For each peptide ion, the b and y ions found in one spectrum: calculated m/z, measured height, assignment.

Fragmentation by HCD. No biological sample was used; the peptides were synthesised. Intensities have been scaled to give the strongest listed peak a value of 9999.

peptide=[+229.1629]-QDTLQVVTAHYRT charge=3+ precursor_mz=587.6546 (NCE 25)
#1 288.648=833 "y4++"
#2 324.167=833 "y5++"
#3 374.690=2500 "y6++"
#4 424.225=3332 "y7++"
#5 439.230=1666 "y3+"
#6 473.759=1666 "y8++"
#7 574.303=4167 "b3+"
#8 576.289=3332 "y4+"
#9 647.326=3332 "y5+"
#10 687.387=4167 "b4+"
#11 748.374=9999 "y6+"
#12 815.446=7499 "b5+"
#13 847.442=5834 "y7+"
#14 914.514=4167 "b6+"
#15 946.510=3332 "y8+"

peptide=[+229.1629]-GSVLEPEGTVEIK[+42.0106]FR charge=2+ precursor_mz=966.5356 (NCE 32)
#1 175.119=2099 "y1+"
#2 287.192=1200 "b1+"
#3 322.187=500 "y2+"
#4 374.224=3401 "b2+"
#5 473.292=5097 "b3+"
#6 492.293=400 "y3+"
#7 586.376=5000 "b4+"
#8 605.377=2199 "y4+"
#9 715.419=9999 "b5+"
#10 734.420=400 "y5+"
#11 812.472=300 "b6+"
#12 833.488=300 "y6+"
#13 934.536=600 "y7+"
#14 941.514=1000 "b7+"
#15 991.557=2199 "y8+"
#16 998.536=400 "b8+"
#17 1099.583=400 "b9+"
#18 1120.600=400 "y9+"
#19 1198.652=300 "b10+"
#20 1217.652=8300 "y10+"
#21 1327.694=1000 "b11+"
#22 1346.695=1700 "y11+"
#23 1440.778=400 "b12+"
#24 1459.779=1500 "y12+"
#25 1558.848=300 "y13+"
#26 1645.880=300 "y14+"

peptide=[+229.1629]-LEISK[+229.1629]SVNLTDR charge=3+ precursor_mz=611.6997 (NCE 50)
#1 175.119=9999 "y1+"
#2 290.146=600 "y2+"
#3 343.254=3300 "b1+"
#4 391.194=600 "y3+"
#5 472.297=6098 "b2+"
#6 504.278=600 "y4+"
#7 515.339=1200 "b5++"
#8 558.855=1300 "b6++"
#9 585.381=1899 "b3+"
#10 608.389=200 "b7++"
#11 618.321=600 "y5+"
#12 665.411=500 "b8++"
#13 672.413=1300 "b4+"
#14 681.401=100 "y10++"
#15 717.389=400 "y6+"
#16 804.421=600 "y7+"
#17 1248.711=100 "y9+"

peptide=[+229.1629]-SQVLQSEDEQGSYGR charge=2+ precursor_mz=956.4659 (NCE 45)
#1 175.119=2800 "y1+"
#2 232.140=800 "y2+"
#3 317.202=5497 "b1+"
#4 395.204=900 "y3+"
#5 445.261=9999 "b2+"
#6 482.236=500 "y4+"
#7 539.257=900 "y5+"
#8 544.329=5497 "b3+"
#9 657.413=2900 "b4+"
#10 667.316=1200 "y6+"
#11 785.472=1200 "b5+"
#12 796.358=2600 "y7+"
#13 872.504=300 "b6+"
#14 911.385=500 "y8+"
#15 1001.547=200 "b7+"
#16 1040.428=200 "y9+"
#17 1116.573=500 "b8+"
#18 1127.460=400 "y10+"
#19 1255.519=100 "y11+"
#20 1368.603=200 "y12+"
#21 1467.671=200 "y13+"

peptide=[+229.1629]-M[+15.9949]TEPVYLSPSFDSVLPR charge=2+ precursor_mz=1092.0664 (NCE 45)
#1 175.119=2800 "y1+"
#2 272.172=4399 "y2+"
#3 377.206=1000 "b1+"
#4 385.256=1200 "y3+"
#5 478.253=400 "b2+"
#6 484.324=900 "y4+"
#7 571.356=9999 "y5+"
#8 607.296=800 "b3+"
#9 686.383=500 "y6+"
#10 803.417=700 "b5+"
#11 833.452=400 "y7+"
#12 920.484=200 "y8+"
#13 966.480=400 "b6+"
#14 1017.536=1500 "y9+"
#15 1104.568=800 "y10+"
#16 1217.652=400 "y11+"
#17 1380.716=400 "y12+"
#18 1479.784=200 "y13+"
#19 1576.837=900 "y14+"
#20 1705.880=400 "y15+"
#21 1806.927=200 "y16+"